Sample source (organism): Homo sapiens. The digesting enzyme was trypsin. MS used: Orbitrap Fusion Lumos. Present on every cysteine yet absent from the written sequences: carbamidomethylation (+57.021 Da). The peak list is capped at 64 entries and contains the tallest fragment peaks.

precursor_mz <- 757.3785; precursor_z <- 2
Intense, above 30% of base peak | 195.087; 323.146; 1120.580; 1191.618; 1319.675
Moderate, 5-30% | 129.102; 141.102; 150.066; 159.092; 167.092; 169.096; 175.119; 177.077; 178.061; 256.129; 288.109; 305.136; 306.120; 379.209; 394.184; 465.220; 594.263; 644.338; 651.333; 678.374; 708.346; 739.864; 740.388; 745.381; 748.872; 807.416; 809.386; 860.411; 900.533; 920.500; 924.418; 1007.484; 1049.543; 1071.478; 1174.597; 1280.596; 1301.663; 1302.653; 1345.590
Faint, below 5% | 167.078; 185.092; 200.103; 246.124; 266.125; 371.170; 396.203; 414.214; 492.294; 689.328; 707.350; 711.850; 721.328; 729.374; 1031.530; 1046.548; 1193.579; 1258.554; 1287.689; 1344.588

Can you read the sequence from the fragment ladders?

Since the precursor at m/z 757.3785 has charge 2+, its neutral mass is 1512.742 Da.

Reading from the C-terminal end, the y series starts at water plus a proton (19.018):
y1 175.119: +156.101 = R
y3 379.209: +204.090 = possibly F + G (order not shown)
y4 492.294: +113.085 = L/I
y5 678.374: +186.080 = W
y6 807.416: +129.042 = E
y7 920.500: +113.084 = L/I
y8 1049.543: +129.043 = E
y9 1120.580: +71.037 = A
y10 1191.618: +71.038 = A
y11 1319.675: +128.057 = Q
Beyond the last y ion, up to the whole peptide (MH+): 194.07 = possibly G + H (order not shown)

b series, read from the N-terminus, starting from a proton (1.007):
b2 195.087: +194.080 = possibly G + H (order not shown)
b3 323.146: +128.059 = Q
b4 394.184: +71.038 = A
b5 465.220: +71.036 = A
b6 594.263: +129.043 = E
b7 707.350: +113.087 = L/I

What the steps support is <194.080>QAAELEWL<204.090>R; they leave the rest open. I and L are not distinguished.

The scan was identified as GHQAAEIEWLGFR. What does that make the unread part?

GH weighs 194.080, for the gap of 194.080.
GF weighs 204.090, for the gap of 204.090.
Total: 1512.747 Da calculated, 1512.742 Da from the precursor.

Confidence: very high, 99%
Peak labels: b2 195.087; y10 1191.618; y11 1319.675; y9 1120.580; b3 323.146; a2 167.092; y8 1049.543; y11-17 1302.653; y7 920.500; y6 807.416; y5 678.374; imm(W) 159.092; b4 394.184; y1 175.119; b3-18 305.136; y3 379.209; b5 465.220; prec-17^2 748.872; b6 594.263; y11-18 1301.663; y11-18^2 651.333; b2-18 177.077; b3-17 306.120; y10-17 1174.597; y4 492.294; QA internal 200.103; HQ internal 266.125; y8-18 1031.530; b7 707.350
Looks chimeric with: APSWFDTGLSEM(ox)R, charge 2, m/z 756.84; its peaks: b2 169.096; b3 256.129; y7 809.386; y9 1071.478; y11 1344.588